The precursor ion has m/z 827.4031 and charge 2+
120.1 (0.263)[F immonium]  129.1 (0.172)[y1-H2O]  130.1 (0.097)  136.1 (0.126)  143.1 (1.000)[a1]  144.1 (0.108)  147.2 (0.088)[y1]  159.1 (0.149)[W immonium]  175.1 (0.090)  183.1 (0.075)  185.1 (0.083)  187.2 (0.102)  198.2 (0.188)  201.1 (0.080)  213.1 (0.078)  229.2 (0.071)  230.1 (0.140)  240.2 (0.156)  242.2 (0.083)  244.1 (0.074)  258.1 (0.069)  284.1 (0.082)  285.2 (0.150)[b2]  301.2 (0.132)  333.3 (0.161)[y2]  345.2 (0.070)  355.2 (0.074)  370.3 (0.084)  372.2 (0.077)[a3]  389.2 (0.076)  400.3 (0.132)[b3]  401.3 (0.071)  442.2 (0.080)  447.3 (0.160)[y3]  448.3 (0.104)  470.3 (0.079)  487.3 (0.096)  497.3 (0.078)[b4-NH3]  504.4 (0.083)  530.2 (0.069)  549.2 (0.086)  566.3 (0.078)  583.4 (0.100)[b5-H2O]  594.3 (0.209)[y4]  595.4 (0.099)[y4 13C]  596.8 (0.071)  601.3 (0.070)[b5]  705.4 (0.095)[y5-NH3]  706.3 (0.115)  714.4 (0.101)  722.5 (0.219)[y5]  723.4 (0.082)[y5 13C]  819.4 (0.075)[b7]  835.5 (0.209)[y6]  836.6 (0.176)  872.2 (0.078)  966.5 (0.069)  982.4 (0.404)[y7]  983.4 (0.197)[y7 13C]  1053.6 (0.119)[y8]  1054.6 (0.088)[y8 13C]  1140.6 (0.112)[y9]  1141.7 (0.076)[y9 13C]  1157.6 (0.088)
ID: (+57.02)-LNDNSAFLQFNWK (confidence 70%)
Neutral mass: 1652.792 Da

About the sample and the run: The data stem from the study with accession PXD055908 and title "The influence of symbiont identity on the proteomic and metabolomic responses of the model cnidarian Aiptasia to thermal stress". Taxon: Exaiptasia diaphana. Conditions of this sample: material: host tissue fraction (symbionts removed). Peptides were generated by digestion with trypsin. Spectra were acquired by HCD fragmentation; the instrument was Orbitrap Fusion Lumos. MS2 resolution: low (0.5 m/z tolerance).